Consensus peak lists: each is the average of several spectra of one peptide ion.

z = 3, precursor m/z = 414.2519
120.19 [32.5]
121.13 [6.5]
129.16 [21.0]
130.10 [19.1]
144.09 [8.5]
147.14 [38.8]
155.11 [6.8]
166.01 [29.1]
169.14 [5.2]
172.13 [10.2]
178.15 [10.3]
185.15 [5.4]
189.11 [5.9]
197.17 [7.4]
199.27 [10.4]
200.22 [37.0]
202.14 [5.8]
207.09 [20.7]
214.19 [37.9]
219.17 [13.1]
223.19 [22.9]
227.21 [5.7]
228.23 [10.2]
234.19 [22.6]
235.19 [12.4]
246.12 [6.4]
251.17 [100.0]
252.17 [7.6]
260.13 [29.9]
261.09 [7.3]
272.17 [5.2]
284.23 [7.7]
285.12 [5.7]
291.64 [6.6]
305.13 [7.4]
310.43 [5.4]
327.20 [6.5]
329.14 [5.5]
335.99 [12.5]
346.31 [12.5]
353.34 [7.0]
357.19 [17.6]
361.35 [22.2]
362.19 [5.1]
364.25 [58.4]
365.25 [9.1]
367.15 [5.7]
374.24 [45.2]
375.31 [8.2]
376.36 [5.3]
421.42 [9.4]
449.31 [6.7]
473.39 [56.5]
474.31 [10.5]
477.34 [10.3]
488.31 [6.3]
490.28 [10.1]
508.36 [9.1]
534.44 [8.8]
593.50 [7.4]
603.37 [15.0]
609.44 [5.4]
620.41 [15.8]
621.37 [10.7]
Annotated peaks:
mz,ion
251.17,b2
364.25,b3
473.39,y4
374.24,y3
147.14,y1
120.19,immonium F
260.13,y2
223.19,a2
129.16,y1-H2O
357.19,y3-NH3
620.41,y5
603.37,b6-H2O or y5-NH3
474.31,y4 isotope
477.34,b4
365.25,b3 isotope
534.44,b5
375.31,y3 isotope
ID: IHILGSFVNIK [99%]
Modifications: none | Molecular formula: C59H97N15O14 | Stretches of unproven order: I1-H2

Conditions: Sample species: Zea mays. Frag. method: HCD. Fragments were measured at unit resolution, so match them within 0.5 m/z.